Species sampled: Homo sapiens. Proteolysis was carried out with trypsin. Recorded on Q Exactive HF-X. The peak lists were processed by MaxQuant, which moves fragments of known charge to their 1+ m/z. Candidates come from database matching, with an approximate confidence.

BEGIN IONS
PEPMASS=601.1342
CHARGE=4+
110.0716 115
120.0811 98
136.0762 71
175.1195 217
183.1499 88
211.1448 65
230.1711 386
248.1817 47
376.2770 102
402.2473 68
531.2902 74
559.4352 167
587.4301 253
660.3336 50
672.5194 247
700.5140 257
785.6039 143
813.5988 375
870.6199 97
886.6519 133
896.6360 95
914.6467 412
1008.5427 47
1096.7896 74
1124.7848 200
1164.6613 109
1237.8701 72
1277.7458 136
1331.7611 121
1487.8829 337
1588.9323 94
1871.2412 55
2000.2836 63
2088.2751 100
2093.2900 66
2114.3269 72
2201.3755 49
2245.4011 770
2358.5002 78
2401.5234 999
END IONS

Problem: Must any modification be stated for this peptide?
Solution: Yes, modified as follows: a TMT 6/10/11-plex tag on the N-terminus, a TMT 6/10/11-plex tag on K1 and a TMT 6/10/11-plex tag on K9.

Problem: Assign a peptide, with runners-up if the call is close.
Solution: [TMT6plex]-K[TMT6plex]ILTPIIFK[TMT6plex]EENLR
Estimated probability: 0.99

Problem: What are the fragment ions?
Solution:
175.12 → y1 +R
402.25 → y3 +NL
531.29 → y4 +E
660.33 → y5 +E
1164.66 → y7 +FK[TMT6plex]
1277.75 → y8 +I
1487.88 → y10 +PI
1588.93 → y11 +T
587.43 → b1 +[TMT6plex]-K[TMT6plex]
700.51 → b2 +I
813.60 → b3 +L
914.65 → b4 +T
1124.78 → b6 +PI
1237.87 → b7 +I
1871.24 → b10 +FK[TMT6plex]E
2000.28 → b11 +E
2114.33 → b12 +N
896.64 → b4-H2O
559.44 → a1
672.52 → a2
785.60 → a3
886.65 → a4
1096.79 → a6
2401.52 → parent
183.15 → internal-PI-CO
211.14 → internal-PI
120.08 → immonium F
230.17 → cleaved tag

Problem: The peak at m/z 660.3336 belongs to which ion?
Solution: m/z 660.3336: y5, the last 5 residues (EENLR), charge 1+.